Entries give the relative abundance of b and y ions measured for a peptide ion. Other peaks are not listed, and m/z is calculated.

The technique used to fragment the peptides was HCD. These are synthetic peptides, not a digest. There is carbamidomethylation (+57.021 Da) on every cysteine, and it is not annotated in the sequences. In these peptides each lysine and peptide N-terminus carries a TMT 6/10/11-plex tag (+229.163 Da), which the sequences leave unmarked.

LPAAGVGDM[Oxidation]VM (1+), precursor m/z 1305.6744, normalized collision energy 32
	343.254 / 100 = b1
	396.162 / 2 = y3
	440.307 / 10 = b2
	511.344 / 36 = b3
	582.381 / 47 = b4
	639.403 / 47 = b5
	667.279 / 2 = y6
	724.300 / 6 = y7
	738.471 / 48 = b6
	795.338 / 4 = y8
	795.493 / 12 = b7
	910.520 / 85 = b8
	963.427 / 39 = y10
	1057.555 / 11 = b9
	1156.623 / 9 = b10

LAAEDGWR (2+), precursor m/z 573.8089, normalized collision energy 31
	175.119 / 28 = y1
	343.254 / 20 = b1
	414.291 / 9 = b2
	418.220 / 100 = y3
	485.328 / 7 = b3
	533.247 / 12 = y4
	614.371 / 18 = b4
	729.398 / 83 = b5
	733.326 / 7 = y6
	786.419 / 24 = b6
	804.363 / 19 = y7
	972.499 / 13 = b7

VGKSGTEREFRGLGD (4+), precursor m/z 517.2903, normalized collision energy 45
	134.045 / 100 = y1
	191.066 / 65 = y2
	304.150 / 2 = y3
	329.239 / 30 = b1
	372.263 / 30 = b3++
	386.260 / 14 = b2
	415.779 / 18 = b4++
	425.259 / 14 = b8+++
	444.289 / 46 = b5++
	468.273 / 12 = b9+++
	475.246 / 25 = y8++
	494.813 / 31 = b6++
	539.767 / 3 = y9++
	559.335 / 37 = b7++
	569.330 / 5 = b11+++
	579.974 / 11 = y14+++
	618.802 / 4 = y11++
	662.318 / 6 = y12++
	664.341 / 38 = y6
	793.384 / 23 = y7
	869.458 / 5 = y14++

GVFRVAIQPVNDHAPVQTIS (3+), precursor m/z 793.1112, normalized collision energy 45
	110.071 / 100 = imm H
	219.134 / 1 = y2
	287.192 / 4 = b1
	345.218 / 6 = b4++
	386.260 / 7 = b2
	394.753 / 1 = b5++
	430.271 / 8 = b6++
	486.813 / 12 = b7++
	533.328 / 3 = b3
	550.843 / 43 = b8++
	599.369 / 13 = b9++
	648.903 / 12 = b10++
	689.430 / 2 = b4
	705.925 / 10 = b11++
	763.438 / 50 = b12++
	831.968 / 2 = b13++
	859.535 / 2 = b6
	972.619 / 4 = b7
	1100.678 / 7 = b8
	1525.869 / 2 = b12